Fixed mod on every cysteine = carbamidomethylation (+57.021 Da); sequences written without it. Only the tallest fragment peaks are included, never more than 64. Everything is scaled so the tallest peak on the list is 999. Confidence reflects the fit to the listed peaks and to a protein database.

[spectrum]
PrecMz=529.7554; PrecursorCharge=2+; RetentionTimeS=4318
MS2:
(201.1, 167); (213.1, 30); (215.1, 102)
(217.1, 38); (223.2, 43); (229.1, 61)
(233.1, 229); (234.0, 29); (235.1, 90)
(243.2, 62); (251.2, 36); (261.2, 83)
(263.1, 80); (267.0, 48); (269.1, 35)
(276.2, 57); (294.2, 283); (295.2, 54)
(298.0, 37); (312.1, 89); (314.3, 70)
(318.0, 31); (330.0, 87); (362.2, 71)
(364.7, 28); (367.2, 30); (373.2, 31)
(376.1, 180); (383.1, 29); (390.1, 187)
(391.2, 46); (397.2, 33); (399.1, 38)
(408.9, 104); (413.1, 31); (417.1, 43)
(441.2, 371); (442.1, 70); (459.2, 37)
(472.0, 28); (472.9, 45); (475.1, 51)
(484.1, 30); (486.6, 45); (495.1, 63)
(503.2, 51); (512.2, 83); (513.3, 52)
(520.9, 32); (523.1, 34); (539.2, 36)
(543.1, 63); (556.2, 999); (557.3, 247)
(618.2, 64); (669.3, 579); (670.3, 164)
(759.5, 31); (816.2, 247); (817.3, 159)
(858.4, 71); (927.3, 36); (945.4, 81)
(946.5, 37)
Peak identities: 215.1 [a2] | 243.2 [b2] | 276.2 [y2-H2O] | 294.2 [y2] | 373.2 [b3-NH3] | 390.1 [b3] | 391.2 [b3 iso1] | 408.9 [y6 2+] | 441.2 [y3] | 442.1 [y3 iso1] | 503.2 [b4] | 539.2 [y4-NH3] | 556.2 [y4] | 557.3 [y4 iso1] | 618.2 [b5] | 669.3 [y5] | 670.3 [y5 iso1]
Proposed peptides: {"[-17.0265]-QMFLDFFK": "almost certain, 99%"}
Modifications: cyclisation to pyroglutamate on the N-terminus | Chemical formula: C53H71N9O12S | Matched intensity: 53% | Cleavages seen: 5 of 7 | Source protein: Alanine--tRNA ligase (alaS, O34526) | Residues: 11-18 | Protein's organism: Bacillus subtilis | Order taken from the database: Q1-M2, F7-K8

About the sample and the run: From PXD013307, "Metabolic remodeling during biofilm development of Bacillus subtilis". The sample under study is from Bacillus subtilis subsp. subtilis NCIB 3610 = ATCC 6051 = DSM 10. The sample: strain: NCIB 3610; material: pellicle biofilm cells; time: 32 h. Protease: trypsin. Fragmentation | HCD. Fragment m/z values are accurate only to about 0.5.